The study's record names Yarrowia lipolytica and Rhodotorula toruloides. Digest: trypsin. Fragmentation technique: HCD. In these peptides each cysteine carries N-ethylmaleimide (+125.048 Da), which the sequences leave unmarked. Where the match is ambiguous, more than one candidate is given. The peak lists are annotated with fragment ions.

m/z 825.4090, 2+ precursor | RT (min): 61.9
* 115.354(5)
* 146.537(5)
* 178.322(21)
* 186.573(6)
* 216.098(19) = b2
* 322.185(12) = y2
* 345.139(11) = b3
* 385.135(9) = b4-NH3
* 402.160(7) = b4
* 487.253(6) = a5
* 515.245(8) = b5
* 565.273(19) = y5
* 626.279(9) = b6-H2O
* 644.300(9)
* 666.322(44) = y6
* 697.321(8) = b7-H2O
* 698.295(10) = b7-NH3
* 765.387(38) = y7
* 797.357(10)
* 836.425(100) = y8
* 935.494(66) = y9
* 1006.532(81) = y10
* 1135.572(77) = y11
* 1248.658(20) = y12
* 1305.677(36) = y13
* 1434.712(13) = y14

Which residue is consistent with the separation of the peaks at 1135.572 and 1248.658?
The gap equals 113.086 and corresponds to leucine or isoleucine (L/I), which has a residue mass of 113.084.

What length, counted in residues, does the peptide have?
16 residues in total.

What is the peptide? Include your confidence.
- TNEGLEAVAVTGGEFR	99%